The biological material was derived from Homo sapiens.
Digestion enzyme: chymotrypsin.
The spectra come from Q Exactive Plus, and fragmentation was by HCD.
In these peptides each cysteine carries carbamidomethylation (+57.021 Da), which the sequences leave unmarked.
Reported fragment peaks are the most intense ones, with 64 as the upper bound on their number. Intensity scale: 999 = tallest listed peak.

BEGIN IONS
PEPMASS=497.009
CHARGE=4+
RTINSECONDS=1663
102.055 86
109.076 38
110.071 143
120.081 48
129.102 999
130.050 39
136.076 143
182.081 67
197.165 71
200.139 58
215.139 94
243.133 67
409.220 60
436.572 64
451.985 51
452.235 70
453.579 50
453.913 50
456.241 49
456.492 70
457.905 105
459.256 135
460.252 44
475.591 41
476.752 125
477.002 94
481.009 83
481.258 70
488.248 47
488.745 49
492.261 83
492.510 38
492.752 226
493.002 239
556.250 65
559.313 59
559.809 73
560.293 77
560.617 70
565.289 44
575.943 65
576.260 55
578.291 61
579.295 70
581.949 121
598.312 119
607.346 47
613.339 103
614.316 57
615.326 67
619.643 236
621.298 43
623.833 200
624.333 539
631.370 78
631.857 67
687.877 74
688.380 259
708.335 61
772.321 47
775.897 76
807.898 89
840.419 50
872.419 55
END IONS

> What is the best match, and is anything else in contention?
{"KLENELRTTKSEM(ox)ARY": 0.99}

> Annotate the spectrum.
Imm-E (102.06), Imm-Y (136.08), y1+ (182.08), y3+ (409.22), y11+++ (457.91), precursor-CH4SO++++ (481.01), precursor-CH4SO++++ 13C (481.26), precursor-H2O++++ (492.51), precursor-NH3++++ (492.75), precursor-NH3++++ 13C (493.00), y4+ (556.25), y14+++ (581.95), b10++ (607.35), b5+ (614.32), y15+++ (619.64), y10-NH3++ (621.30), y6-CH4SO+ (708.34), y6+ (772.32), y13-CH4SO++ (775.90), y13++ (807.90), y14-CH4SO++ (840.42), y14++ (872.42)

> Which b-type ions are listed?
b5 and b10.

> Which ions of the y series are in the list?
y1, y3, y4, y6, y11, y13, y14 and y15.

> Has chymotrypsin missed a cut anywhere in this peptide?
The sequence shows 2: after L2 and L6.

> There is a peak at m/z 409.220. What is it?
Ion: y3+. m/z: 409.220. Corresponds to the last 3 residues (ARY), charge 1+.